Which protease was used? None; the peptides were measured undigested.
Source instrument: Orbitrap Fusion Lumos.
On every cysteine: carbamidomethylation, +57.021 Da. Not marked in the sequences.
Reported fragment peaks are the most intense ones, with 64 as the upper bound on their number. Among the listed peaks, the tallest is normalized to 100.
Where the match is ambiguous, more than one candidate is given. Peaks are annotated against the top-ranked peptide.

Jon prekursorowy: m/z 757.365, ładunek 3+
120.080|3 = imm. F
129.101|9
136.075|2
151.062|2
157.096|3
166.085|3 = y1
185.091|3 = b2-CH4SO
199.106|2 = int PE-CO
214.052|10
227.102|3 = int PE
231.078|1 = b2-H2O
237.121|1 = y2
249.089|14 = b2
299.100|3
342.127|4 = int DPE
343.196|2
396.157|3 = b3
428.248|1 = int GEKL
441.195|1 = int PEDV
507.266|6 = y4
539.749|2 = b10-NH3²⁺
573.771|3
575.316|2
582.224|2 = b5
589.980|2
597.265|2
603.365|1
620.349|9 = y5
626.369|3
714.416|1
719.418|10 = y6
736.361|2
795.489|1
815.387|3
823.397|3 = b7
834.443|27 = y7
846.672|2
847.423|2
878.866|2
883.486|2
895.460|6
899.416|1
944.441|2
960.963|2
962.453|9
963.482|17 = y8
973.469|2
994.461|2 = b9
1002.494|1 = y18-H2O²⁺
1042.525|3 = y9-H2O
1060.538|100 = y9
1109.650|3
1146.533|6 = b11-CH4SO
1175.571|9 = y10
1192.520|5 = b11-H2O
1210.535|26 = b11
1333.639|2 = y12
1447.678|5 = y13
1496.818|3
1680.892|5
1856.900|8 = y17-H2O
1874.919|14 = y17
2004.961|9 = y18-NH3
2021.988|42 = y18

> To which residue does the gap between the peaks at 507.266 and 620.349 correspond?
The gap equals 113.083 and corresponds to leucine or isoleucine (L/I), which has a residue mass of 113.084.

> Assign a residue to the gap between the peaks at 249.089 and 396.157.
Here the gap is 147.068, a match for phenylalanine (F) with its residue mass of 147.068.

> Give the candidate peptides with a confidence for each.
1. TM(ox)FGEKLNGTDPEDVIRNAF (99%)

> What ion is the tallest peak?
The signal at m/z 1060.538 corresponds to y9, namely the last 9 residues (PEDVIRNAF), charge 1+.

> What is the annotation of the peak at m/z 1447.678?
Ion: y13. m/z: 1447.678. Corresponds to the last 13 residues (NGTDPEDVIRNAF), charge 1+.

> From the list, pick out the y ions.
y1, y2, y4, y5, y6, y7, y8, y9, y10, y12, y13, y17 and y18.